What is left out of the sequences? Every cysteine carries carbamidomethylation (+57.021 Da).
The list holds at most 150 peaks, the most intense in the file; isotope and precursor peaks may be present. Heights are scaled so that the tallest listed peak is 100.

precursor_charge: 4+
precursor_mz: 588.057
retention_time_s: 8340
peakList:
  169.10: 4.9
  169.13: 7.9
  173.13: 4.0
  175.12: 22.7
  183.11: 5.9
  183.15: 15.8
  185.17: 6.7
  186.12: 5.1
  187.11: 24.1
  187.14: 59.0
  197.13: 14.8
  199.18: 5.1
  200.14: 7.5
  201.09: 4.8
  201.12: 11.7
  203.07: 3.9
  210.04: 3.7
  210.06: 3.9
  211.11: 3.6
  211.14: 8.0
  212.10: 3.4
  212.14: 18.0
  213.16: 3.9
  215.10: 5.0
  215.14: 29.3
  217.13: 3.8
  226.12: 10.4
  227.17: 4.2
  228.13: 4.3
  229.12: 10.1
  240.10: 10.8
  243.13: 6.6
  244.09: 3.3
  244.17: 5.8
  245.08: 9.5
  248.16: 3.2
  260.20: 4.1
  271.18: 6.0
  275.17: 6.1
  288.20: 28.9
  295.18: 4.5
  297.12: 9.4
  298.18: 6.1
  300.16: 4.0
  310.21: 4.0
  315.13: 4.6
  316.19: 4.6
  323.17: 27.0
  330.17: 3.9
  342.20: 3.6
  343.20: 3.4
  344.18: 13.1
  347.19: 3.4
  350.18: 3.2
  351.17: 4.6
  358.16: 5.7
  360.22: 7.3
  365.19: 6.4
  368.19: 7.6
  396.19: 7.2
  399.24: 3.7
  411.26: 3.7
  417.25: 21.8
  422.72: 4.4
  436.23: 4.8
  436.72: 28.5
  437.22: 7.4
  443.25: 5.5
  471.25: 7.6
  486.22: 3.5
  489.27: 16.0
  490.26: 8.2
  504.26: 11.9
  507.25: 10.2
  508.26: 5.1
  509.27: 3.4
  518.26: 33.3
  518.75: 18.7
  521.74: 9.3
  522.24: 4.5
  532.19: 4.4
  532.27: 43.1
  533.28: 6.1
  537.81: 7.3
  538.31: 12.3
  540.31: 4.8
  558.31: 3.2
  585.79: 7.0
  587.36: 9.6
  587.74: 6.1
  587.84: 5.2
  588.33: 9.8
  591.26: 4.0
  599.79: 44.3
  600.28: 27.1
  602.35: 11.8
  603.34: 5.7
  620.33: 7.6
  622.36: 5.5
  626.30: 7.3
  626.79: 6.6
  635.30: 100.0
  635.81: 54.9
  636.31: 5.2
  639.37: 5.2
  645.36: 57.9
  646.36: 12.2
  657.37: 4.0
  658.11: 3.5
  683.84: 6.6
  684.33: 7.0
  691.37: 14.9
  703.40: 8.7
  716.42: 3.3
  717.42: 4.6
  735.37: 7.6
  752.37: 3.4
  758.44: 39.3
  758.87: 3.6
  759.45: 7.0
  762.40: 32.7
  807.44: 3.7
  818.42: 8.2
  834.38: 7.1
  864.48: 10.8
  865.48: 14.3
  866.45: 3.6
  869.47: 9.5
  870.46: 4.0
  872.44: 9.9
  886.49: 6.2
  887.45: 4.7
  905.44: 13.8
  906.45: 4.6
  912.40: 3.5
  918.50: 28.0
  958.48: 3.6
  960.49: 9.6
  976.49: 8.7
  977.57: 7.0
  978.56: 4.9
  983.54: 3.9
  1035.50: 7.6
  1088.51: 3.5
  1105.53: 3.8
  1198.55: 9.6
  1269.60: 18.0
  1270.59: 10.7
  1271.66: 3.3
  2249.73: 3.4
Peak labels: b11++ (635.30), y5 (645.36), b11++ isotope (635.81), b10++ (599.79), y4 (532.27), y6 (758.44), b9++ (518.26), int EL-CO (215.14), y2 (288.20), b8++ (436.72), b10++ isotope (600.28), int PPQ (323.17), y1 (175.12), y3 (417.25), b9++ isotope (518.75), b11 (1269.60), y5 isotope (646.36), int LD-CO (201.12), int PQ (226.12), int LD (229.12), b8 (872.44), b10 (1198.55), y7-NH3 (869.47), int DE (245.08), b7 (735.37), b7++ (368.19), b9 (1035.50), a2 (200.14), b8++ isotope (437.22), b11-H2O++ (626.30), y6 isotope (759.45), b12++ (683.84), int EL (243.13), b11-H2O++ isotope (626.79), b3 (365.19), y7 (886.49), y4 isotope (533.28), y2-NH3 (271.18), int LDE (358.16), b11++ 2nd isotope (636.31), int IL-CO (199.18), int AP (169.10), b4 (436.23), b2 (228.13), int IL (227.17), int LAD (300.16), y7-NH3 isotope (870.46), y8 (983.54), y3-H2O (399.24), b2-NH3 (211.11), b17-NH3++ (958.48), int ILD (342.20), b3-H2O (347.19)
Likeliest peptide: NLHALADHYYAPPQILDELR
Reliability: 0.99
Modifications: none; Formula: C107H161N29O31; Calculated monoisotopic mass: 2348.1913 Da; From protein: RNA-binding protein NOB1 (nobh-1, Q9N3D3); Residues: 23-42; Organism: Caenorhabditis elegans; Observed mass: 2348.199 Da; Order not shown by the fragments: N1-L2, L5-D7
Likely co-fragmented peptide: VPIFQIDLTK (2+), giving b2 (197.13), y2 (248.16), b3 (310.21), y6 (717.42), y7 (864.48), y8 (977.57)

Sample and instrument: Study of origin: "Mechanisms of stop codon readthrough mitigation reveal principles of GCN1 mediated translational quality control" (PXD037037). The study covers Caenorhabditis elegans and Homo sapiens. The peptides result from digestion with trypsin. The peptide ions were fragmented by HCD; the mass spectrometer was Q Exactive HF.